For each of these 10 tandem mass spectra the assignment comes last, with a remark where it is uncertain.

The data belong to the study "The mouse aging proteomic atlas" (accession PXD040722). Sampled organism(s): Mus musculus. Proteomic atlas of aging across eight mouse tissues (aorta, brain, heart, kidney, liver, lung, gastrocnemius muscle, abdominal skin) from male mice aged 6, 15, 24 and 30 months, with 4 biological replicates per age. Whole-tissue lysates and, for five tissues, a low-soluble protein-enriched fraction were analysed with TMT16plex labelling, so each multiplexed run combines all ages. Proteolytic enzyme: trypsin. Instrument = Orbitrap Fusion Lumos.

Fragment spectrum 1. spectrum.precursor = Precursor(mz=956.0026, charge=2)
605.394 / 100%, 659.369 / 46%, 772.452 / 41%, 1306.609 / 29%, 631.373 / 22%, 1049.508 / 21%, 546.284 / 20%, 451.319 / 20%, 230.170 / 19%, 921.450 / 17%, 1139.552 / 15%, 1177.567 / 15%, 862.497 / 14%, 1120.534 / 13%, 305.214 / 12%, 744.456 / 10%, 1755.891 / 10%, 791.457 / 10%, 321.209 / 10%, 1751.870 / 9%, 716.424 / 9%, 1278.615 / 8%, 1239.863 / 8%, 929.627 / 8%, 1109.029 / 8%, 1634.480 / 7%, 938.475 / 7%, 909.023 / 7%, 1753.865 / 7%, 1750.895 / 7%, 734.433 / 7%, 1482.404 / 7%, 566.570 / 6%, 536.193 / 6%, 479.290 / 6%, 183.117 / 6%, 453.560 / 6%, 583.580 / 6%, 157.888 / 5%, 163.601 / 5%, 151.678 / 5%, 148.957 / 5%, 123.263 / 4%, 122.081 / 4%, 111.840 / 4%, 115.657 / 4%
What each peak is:
305.214	cleaved tag
451.319	y1
546.284	b3
605.394	y3
631.373	a4
659.369	b4
716.424	y4-H2O
734.433	y4
744.456	a5
772.452	b5
791.457	y5
862.497	y6
921.450	b6
1049.508	b7
1139.552	y8
1177.567	b9
1278.615	a10
1306.609	b10
First choice: [+304.2071]-D[-18.0106]GSLIC[+45.9877]QAGEPGK[+304.2071] [25%]; else [+304.2071]-DGS[-18.0106]LIC[+45.9877]QAGEPGK[+304.2071] [15%]
Neutral mass: 1909.991 Da

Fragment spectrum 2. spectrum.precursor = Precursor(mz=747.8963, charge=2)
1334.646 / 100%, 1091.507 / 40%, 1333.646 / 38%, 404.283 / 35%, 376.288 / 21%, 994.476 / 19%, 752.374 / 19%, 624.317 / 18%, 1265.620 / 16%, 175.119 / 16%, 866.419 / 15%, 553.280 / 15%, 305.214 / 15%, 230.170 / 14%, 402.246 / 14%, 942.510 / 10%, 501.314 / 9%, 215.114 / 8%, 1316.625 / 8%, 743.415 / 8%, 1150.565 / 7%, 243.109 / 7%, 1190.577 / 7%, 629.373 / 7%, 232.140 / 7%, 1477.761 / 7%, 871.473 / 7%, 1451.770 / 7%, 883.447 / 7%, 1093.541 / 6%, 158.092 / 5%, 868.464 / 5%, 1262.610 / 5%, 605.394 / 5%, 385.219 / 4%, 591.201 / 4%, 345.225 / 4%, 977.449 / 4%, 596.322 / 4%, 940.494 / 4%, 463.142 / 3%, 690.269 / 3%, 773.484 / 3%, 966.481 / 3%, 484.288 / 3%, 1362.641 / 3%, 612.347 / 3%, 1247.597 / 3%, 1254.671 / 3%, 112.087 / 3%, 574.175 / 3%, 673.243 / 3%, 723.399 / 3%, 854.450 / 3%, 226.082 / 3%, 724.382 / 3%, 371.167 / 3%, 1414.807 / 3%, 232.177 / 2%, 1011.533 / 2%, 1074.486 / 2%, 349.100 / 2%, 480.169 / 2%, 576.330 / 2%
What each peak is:
112.087	imm. R-NH3
158.092	y1-NH3
175.119	y1
215.114	y2-NH3
232.140	y2
243.109	internal-QN
305.214	cleaved tag
345.225	y3
349.100	internal-C[+45.9877]AQ
371.167	internal-QNQ
376.288	a1
385.219	y4-NH3
402.246	y4
404.283	b1
463.142	internal-C[+45.9877]AQN
484.288	y5-NH3
501.314	y5
553.280	b2
596.322	a3
612.347	y6-NH3
624.317	b3
629.373	y6
724.382	a4
743.415	y7
752.374	b4
854.450	y8-NH3
866.419	b5
871.473	y8
942.510	y9
966.481	a6
977.449	b6-NH3
994.476	b6
1074.486	y10-NH3
1091.507	y10
1093.541	b7
1150.565	b8
First choice: [+304.2071]-VC[+45.9877]AQNQVGIGR [90%]
Organism: Mus musculus
Neutral mass: 1493.778 Da

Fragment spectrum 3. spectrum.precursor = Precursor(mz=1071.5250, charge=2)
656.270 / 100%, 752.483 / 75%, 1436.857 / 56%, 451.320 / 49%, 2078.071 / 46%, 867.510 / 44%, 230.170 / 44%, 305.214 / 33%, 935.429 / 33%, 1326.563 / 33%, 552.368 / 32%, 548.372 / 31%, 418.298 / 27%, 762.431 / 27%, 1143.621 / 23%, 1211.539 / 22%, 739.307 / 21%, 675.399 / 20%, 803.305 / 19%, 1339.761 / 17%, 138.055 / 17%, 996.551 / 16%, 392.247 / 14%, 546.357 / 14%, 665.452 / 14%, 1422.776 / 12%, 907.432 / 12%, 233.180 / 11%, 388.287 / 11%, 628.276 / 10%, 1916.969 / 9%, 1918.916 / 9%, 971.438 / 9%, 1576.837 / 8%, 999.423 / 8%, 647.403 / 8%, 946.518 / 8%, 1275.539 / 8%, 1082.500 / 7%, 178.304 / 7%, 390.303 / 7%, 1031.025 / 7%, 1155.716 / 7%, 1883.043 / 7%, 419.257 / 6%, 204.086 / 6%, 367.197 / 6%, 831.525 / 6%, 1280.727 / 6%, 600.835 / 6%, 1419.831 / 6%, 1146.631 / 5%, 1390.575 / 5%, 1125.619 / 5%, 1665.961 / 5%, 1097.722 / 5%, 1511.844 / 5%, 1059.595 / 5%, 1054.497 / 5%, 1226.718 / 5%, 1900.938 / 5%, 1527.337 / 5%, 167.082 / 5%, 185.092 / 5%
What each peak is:
305.214	cleaved tag
392.247	b1
451.320	y1
552.368	y2
628.276	a3
656.270	b3
665.452	y3
739.307	b4-CH4SO
752.483	y4
803.305	b4
867.510	y5
935.429	b6-CH4SO
971.438	a6
996.551	y6
999.423	b6
1082.500	b7-CH4SO
1125.619	y7-H2O
1143.621	y7
1211.539	b8-CH4SO
1275.539	b8
1326.563	b9-CH4SO
1390.575	b9
1422.776	y10-CH4SO
First choice: [+304.2071]-SC[+45.9877]DM[+15.9949]PVFEN[+0.9840]SITK[+304.2071] [90%]
Neutral mass: 2141.035 Da

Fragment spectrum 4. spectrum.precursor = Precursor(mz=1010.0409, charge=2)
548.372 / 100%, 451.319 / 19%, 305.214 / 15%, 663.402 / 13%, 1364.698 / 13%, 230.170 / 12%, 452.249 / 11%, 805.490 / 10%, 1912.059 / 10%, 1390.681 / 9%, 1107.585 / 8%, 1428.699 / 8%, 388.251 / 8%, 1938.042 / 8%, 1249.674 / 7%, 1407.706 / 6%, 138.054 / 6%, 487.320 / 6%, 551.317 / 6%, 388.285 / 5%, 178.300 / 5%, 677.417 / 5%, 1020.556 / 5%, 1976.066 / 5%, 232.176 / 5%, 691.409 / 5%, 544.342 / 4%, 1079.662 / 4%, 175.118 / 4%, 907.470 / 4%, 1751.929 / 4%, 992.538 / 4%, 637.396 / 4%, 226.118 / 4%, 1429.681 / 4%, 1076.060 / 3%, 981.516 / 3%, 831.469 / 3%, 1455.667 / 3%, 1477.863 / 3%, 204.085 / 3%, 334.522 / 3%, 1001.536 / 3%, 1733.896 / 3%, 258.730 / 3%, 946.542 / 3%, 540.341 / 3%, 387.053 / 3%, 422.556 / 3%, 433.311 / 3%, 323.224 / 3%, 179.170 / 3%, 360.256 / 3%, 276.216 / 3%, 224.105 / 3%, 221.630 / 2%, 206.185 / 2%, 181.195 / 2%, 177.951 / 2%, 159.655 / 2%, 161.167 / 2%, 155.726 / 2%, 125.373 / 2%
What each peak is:
305.214	cleaved tag
433.311	y1-H2O
451.319	y1
452.249	b1
487.320	b2-CH4SO
544.342	b3-CH4SO
548.372	y2
551.317	b2
663.402	y3
691.409	b4-CH4SO
907.470	y5
981.516	b6-NH3
1020.556	y6
1107.585	y7
First choice: (tmtpro)-M(ox)VGFRSLEDDPK(tmtpro) with an M+1 precursor [90%]
Modifications: a TMTpro tag on the N-terminus, oxidation on M1 and a TMTpro tag on K12
Monoisotopic mass: 2017.0800 Da
Cleavages seen: 8 of 11
Organism: Mus musculus
Neutral mass: 2018.067 Da (M+1 peak)

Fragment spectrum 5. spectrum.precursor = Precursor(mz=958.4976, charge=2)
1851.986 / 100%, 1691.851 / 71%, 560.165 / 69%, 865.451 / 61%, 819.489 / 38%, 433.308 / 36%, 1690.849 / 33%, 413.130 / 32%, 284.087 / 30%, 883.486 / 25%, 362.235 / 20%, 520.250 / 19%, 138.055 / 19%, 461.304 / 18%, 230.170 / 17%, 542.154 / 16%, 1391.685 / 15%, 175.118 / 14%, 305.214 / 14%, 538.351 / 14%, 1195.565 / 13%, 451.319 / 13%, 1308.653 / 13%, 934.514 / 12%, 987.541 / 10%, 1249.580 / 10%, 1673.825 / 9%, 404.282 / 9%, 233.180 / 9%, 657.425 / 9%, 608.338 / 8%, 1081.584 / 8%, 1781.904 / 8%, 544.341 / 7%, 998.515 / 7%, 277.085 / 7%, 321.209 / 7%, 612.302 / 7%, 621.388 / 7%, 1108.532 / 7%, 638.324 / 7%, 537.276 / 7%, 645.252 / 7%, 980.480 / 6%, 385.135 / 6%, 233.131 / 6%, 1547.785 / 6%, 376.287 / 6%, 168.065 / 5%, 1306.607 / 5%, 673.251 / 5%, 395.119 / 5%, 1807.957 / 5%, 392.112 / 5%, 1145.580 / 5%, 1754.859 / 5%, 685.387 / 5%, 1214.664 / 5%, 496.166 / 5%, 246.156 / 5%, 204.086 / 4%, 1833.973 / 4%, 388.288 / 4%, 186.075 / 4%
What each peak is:
175.118	y1
246.156	y2
305.214	cleaved tag
362.235	b1
433.308	a2
461.304	b2
520.250	y4-NH3
537.276	y4
544.341	b3-CH4SO
608.338	b3
638.324	y5
657.425	b4-CH4SO
865.451	y7
980.480	y8
987.541	b7-CH4SO
1108.532	y9
1195.565	y10
1214.664	b9-CH4SO
1308.653	y11
1391.685	y12-CH4SO
First choice: (tmtpro)-GVM(ox)LSQDNITW(kyn)TAR [85%]
Modifications: a TMTpro tag on the N-terminus, oxidation on M3 and oxidation to kynurenine on W11
Monoisotopic mass: 1914.9794 Da
Precursor mass error: +0.6 ppm
Cleavages seen: 11 of 13
Organism: Mus musculus
Neutral mass: 1914.981 Da

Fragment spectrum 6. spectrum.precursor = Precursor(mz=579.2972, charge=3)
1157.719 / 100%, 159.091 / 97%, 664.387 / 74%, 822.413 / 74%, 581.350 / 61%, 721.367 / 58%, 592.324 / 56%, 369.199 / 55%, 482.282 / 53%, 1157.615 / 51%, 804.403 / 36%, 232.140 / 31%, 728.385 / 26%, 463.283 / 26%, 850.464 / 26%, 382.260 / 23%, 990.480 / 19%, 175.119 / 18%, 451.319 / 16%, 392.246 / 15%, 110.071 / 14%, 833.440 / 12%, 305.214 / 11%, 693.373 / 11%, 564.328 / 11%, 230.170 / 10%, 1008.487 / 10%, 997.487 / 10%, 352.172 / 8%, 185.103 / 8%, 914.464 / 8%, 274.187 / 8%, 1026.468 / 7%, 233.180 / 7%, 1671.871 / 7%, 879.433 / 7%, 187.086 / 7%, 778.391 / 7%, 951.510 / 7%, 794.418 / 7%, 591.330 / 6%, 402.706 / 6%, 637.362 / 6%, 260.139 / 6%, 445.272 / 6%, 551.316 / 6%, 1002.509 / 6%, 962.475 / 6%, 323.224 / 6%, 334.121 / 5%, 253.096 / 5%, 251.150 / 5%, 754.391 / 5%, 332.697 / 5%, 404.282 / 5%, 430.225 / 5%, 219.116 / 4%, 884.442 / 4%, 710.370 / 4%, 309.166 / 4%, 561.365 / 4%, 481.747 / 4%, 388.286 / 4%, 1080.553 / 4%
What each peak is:
110.071	imm. H
159.091	imm. W
175.119	y1
185.103	y3 2+
232.140	y2
251.150	internal-IH
305.214	cleaved tag
334.121	internal-WM(ox)
352.172	y3-NH3
369.199	y3
392.246	b1
445.272	b2-H2O
463.283	b2
482.282	y4
564.328	a3
581.350	y5
592.324	b3
664.387	y6-CH4SO
693.373	a4
721.367	b4
728.385	y6
794.418	a5
804.403	b5-H2O
822.413	b5
850.464	y7-CH4SO
914.464	y7
951.510	y8-CH4SO
990.480	b6-H2O
1008.487	b6
1080.553	y9-CH4SO
First choice: (tmtpro)-SAEETWM(ox)VIHGR [99%]
Modifications: a TMTpro tag on the N-terminus and oxidation on M7
Monoisotopic mass: 1734.8684 Da
Precursor mass error: +0.8 ppm
Cleavages seen: 11 of 11
Organism: Mus musculus
Neutral mass: 1734.870 Da

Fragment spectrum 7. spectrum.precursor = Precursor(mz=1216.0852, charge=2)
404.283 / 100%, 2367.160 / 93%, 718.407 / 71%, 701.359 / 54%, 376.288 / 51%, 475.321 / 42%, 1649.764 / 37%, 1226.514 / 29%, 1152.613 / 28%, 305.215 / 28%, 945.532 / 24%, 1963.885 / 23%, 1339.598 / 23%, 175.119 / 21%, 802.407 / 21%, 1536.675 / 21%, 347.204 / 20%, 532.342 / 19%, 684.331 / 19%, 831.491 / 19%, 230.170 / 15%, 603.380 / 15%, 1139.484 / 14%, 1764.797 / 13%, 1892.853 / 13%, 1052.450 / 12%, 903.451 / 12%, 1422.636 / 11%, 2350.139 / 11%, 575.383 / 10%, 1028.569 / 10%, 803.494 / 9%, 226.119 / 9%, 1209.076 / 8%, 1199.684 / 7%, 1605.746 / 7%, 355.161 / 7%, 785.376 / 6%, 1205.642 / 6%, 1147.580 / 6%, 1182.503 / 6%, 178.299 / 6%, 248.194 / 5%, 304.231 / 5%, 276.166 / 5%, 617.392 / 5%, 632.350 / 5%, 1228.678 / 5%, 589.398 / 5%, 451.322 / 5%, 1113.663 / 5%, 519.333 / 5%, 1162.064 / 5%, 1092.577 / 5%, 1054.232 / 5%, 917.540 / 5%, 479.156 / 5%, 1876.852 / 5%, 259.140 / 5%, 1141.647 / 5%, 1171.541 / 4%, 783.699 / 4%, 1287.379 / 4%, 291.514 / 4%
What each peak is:
175.119	y1
226.119	internal-PQ
259.140	y2-NH3
276.166	y2
305.215	cleaved tag
347.204	y3
355.161	internal-PQE
376.288	a1
404.283	b1
475.321	b2
532.342	b3
575.383	a4
603.380	b4
684.331	y6-NH3
701.359	y6
718.407	b5
785.376	y7-NH3
802.407	y7
803.494	a6
831.491	b6
903.451	y8
917.540	a7
945.532	b7
1028.569	b8-CH4SO
1052.450	y9
1092.577	b8
1139.484	y10
1205.642	b9
1226.514	y11
1339.598	y12
1422.636	y13-CH4SO
1536.675	y14-CH4SO
1649.764	y15-CH4SO
1764.797	y16-CH4SO
1892.853	y18-CH4SO
1963.885	y19-CH4SO
First choice: [+304.2071]-VAGADINM[+15.9949]LSSC[+45.9877]TTPQEATR [90%]
Organism: Mus musculus
Neutral mass: 2430.156 Da

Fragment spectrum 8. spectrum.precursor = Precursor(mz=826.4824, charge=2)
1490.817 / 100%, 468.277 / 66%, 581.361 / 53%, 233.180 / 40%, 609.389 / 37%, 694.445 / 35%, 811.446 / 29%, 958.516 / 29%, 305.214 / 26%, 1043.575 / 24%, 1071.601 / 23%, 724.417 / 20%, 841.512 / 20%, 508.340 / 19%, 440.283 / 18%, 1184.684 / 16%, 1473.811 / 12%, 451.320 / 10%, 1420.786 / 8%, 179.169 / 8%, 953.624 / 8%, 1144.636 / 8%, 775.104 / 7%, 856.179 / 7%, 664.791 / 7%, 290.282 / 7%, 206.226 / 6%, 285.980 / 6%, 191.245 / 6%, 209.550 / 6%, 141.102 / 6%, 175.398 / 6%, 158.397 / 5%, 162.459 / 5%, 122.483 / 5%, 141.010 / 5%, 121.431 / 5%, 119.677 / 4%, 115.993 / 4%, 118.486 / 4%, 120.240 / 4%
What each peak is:
305.214	cleaved tag
440.283	a1
451.320	y1
468.277	b1
508.340	y2
581.361	b2
609.389	y3
694.445	b3
724.417	y4
811.446	y5
841.512	b4
958.516	y6
1043.575	b6
1071.601	y7
1184.684	y8
First choice: (tmtpro)-YLLFSN(deam)TGK(tmtpro) [99%]
Modifications: a TMTpro tag on the N-terminus, deamidation on N6 and a TMTpro tag on K9
Monoisotopic mass: 1650.9478 Da
Precursor mass error: +1.5 ppm
Cleavages seen: 8 of 8
Organism: Mus musculus
Neutral mass: 1650.950 Da

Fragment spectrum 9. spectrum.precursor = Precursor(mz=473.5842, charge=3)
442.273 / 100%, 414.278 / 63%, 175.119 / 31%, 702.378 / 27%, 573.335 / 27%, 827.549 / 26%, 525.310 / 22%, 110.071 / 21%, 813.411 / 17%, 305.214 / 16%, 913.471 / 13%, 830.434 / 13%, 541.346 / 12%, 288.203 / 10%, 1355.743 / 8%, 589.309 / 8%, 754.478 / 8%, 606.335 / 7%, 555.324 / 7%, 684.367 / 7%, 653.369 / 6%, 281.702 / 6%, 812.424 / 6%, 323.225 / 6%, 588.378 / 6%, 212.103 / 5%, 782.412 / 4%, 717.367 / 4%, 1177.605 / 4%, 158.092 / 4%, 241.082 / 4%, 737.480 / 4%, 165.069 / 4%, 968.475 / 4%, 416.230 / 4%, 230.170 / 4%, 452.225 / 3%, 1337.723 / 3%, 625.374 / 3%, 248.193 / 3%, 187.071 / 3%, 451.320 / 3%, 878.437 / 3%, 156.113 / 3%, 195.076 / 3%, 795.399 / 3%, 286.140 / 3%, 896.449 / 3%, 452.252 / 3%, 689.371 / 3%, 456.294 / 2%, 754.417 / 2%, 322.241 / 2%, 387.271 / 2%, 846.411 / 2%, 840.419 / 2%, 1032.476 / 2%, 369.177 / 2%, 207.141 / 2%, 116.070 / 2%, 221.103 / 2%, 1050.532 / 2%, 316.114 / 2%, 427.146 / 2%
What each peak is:
110.071	imm. H
158.092	y1-NH3
175.119	y1
187.071	internal-EG
286.140	internal-EGV
288.203	y2
305.214	cleaved tag
316.114	internal-EEG
387.271	y3
414.278	a1
442.273	b1
452.252	precursor-CH4SO 3+
525.310	b2-CH4SO
555.324	y5-H2O
573.335	y5
589.309	b2
653.369	b3-CH4SO
684.367	y6-H2O
689.371	a3
702.378	y6
717.367	b3
782.412	b4-CH4SO
812.424	y7-H2O
813.411	y7-NH3
830.434	y7
846.411	b4
913.471	y8-CH4SO
968.475	b6-CH4SO
1032.476	b6
First choice: (tmtpro)-HM(ox)QEEGVIR [98%]
Modifications: a TMTpro tag on the N-terminus and oxidation on M2
Monoisotopic mass: 1417.7308 Da
Precursor mass error: -0.0 ppm
Cleavages seen: 7 of 8
Organism: Mus musculus
Neutral mass: 1417.731 Da

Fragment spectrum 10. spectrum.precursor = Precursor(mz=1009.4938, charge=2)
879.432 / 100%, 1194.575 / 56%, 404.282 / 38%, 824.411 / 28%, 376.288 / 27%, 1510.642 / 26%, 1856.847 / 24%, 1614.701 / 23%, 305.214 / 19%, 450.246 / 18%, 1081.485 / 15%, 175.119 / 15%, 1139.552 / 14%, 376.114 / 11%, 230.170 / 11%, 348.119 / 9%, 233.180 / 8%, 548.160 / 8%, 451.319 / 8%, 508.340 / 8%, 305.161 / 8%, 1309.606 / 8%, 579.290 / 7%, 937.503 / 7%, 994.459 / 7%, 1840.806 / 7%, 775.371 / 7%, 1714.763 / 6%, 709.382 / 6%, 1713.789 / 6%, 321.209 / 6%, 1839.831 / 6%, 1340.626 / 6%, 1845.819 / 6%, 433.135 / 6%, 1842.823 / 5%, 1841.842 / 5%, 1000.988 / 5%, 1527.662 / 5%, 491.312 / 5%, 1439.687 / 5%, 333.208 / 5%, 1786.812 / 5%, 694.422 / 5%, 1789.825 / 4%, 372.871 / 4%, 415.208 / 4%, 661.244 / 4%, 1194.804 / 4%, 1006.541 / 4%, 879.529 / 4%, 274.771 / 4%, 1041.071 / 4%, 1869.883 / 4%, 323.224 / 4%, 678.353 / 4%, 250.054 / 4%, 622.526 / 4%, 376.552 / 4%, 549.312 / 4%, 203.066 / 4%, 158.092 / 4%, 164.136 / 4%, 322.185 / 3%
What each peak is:
158.092	y1-NH3
175.119	y1
203.066	internal-SD
305.161	y2-NH3
305.214	cleaved tag
322.185	y2
376.288	a1
404.282	b1
450.246	y3
491.312	b2
579.290	y4
678.353	y5
709.382	b3
775.371	y6-NH3
824.411	b4
879.432	y7
937.503	b5
994.459	y8
1000.988	precursor-NH3 2+
1081.485	y9
1139.552	b7
1194.575	y10
1309.606	y11
1340.626	b9
1439.687	b10
1510.642	y12-NH3
1527.662	y12
1614.701	y13
First choice: (tmtpro)-VSW(diox)DISDSNVEQFR [90%]
Modifications: a TMTpro tag on the N-terminus and dioxidation on W3
Monoisotopic mass: 2016.9713 Da
Precursor mass error: +0.8 ppm
Cleavages seen: 12 of 13
Organism: Mus musculus
Neutral mass: 2016.973 Da